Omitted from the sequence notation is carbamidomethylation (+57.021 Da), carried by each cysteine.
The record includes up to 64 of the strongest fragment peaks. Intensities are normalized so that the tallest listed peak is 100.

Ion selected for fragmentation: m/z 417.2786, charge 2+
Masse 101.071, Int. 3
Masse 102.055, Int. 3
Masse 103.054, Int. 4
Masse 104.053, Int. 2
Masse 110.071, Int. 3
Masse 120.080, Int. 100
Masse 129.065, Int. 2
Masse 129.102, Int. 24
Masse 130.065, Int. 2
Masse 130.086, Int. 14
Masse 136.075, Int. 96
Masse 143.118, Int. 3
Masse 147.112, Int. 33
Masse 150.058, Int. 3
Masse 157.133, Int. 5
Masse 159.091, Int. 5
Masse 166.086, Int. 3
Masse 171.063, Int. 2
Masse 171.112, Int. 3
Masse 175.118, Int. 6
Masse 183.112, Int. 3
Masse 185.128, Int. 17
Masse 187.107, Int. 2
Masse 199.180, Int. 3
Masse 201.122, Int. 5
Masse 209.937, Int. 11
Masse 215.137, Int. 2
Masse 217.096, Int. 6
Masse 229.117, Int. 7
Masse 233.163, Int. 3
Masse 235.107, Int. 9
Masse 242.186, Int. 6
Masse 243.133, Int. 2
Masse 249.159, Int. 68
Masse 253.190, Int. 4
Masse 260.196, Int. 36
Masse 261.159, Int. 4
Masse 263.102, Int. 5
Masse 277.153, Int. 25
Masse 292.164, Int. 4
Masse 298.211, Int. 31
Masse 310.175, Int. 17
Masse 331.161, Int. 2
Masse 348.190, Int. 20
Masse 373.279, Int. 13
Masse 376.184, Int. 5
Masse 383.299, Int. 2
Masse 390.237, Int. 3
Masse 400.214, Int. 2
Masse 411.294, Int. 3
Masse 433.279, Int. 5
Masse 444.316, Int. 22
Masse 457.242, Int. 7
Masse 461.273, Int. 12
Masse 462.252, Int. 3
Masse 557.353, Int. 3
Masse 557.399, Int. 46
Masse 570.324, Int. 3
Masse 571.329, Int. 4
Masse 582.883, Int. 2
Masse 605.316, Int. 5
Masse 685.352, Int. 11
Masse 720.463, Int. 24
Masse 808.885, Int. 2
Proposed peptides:
* LYIAILK (almost certain)
Mods: none | Share of listed intensity explained: 64% | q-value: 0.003 | Protein: Myotrophin-like (LOC116307112, A0A6P8J7P5) | Order not fixed by the main ion series: none
Matched peaks: immonium Y at 136.075, a2 at 249.159, y5 at 557.399, y2 at 260.196, y1 at 147.112, internal IAI at 298.211, b2 at 277.153, y1-H2O at 129.102, y6 at 720.463, y4 at 444.316, internal YIA at 348.190, internal IA at 185.128, y1-NH3 at 130.086, y3 at 373.279, b4 at 461.273, y2-H2O at 242.186, a4 at 433.279, internal IA-CO at 157.133, internal IAIL at 411.294, b3 at 390.237

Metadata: The biological source of the sample is Actinia fragacea. Recorded for this sample: extract: SDT buffer protein extract, trypsin digest. Enzymatic digestion was performed using trypsin. What were the spectra measured on? Q Exactive HF.